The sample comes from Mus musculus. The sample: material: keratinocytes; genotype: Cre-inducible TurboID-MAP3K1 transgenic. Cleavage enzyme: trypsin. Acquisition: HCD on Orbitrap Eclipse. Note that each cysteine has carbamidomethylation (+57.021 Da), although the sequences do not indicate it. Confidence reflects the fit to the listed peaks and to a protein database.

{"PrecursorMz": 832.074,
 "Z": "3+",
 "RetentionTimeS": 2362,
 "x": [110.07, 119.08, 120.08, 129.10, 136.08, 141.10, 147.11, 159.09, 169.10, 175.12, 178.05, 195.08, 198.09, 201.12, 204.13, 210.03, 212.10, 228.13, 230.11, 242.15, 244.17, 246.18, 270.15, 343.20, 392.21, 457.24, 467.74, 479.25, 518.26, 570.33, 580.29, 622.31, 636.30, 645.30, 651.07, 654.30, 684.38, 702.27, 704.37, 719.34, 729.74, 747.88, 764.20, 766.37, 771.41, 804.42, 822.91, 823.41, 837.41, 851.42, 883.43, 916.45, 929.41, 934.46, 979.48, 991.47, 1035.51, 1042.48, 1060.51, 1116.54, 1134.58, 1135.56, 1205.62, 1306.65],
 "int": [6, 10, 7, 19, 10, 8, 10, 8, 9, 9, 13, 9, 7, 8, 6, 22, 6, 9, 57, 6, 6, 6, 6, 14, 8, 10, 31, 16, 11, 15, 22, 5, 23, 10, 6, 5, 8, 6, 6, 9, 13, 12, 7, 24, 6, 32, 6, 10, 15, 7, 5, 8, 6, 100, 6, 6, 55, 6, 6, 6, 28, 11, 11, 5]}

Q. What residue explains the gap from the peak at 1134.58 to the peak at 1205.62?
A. They sit 71.04 apart, and that matches alanine (A) (residue mass 71.04).

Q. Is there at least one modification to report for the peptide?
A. Modifications to report: none.

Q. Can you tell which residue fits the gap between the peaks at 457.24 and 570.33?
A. The residue matching the gap of 113.09 is leucine or isoleucine (L/I), residue mass 113.08.

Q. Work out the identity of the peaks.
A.
129.10 → y1-H2O
141.10 → int. PA-CO
147.11 → y1
159.09 → imm W
169.10 → int. PA
201.12 → int. VT
212.10 → b2-H2O
228.13 → int. LN
230.11 → b2
242.15 → int. QL
270.15 → int. TPA
343.20 → b3
392.21 → y4
457.24 → b4
467.74 → y9^2
479.25 → y5
518.26 → y10^2
570.33 → b5
580.29 → y6
684.38 → b6
766.37 → y7
771.41 → b7
837.41 → y8
883.43 → b8-NH3
916.45 → y9-H2O
934.46 → y9
1035.51 → y10
1134.58 → y11
1205.62 → y12
1306.65 → y13

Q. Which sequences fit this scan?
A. TQLNLNSESSNTAVTPAWTSSASK, 99%

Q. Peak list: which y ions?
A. y1, y4, y5, y6, y7, y8, y9, y10, y11, y12 and y13.

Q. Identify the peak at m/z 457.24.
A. Ion: b4. m/z: 457.24. Corresponds to the first 4 residues (TQLN), charge 1+.

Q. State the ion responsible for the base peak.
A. m/z 934.46 corresponds to y9, i.e. the last 9 residues (PAWTSSASK), charge 1+.

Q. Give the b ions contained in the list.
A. b2, b3, b4, b5, b6 and b7.